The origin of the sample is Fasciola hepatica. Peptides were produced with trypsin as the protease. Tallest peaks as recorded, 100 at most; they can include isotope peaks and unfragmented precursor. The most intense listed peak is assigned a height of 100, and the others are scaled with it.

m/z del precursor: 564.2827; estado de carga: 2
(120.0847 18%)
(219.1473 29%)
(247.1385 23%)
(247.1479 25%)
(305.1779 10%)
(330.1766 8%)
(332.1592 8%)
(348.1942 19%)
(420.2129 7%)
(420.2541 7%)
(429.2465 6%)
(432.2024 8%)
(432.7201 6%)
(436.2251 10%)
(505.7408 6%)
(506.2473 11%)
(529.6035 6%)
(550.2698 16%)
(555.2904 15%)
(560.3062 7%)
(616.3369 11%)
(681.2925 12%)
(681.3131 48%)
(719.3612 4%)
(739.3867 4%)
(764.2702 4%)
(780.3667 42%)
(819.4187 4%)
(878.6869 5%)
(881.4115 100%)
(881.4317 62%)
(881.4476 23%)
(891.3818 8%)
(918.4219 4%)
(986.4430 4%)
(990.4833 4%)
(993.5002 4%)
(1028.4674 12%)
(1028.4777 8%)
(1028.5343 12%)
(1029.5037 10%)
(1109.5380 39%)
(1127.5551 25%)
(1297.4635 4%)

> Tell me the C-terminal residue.
Lysine (K)

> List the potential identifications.
VFTVMNMSAK - 99%

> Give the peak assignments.
219.1473 (a2), 247.1479 (b2), 305.1779 (y3), 330.1766 (b3-18), 332.1592 (y6-18^2), 348.1942 (b3), 429.2465 (b4-18), 432.2024 (y8-18^2), 436.2251 (y4), 505.7408 (y9-18^2), 506.2473 (y9-17^2), 550.2698 (y5), 555.2904 (parent-18^2), 681.3131 (y6), 780.3667 (y7), 881.4317 (y8), 1028.4777 (y9)

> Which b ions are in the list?
b2 and b3.

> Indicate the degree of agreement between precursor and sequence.
m/z (calc) = 564.2830; error = -0.6 ppm.

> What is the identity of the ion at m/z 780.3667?
m/z 780.3667, ion y7, the last 7 residues (VMNMSAK), charge 1+.

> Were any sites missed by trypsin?
No.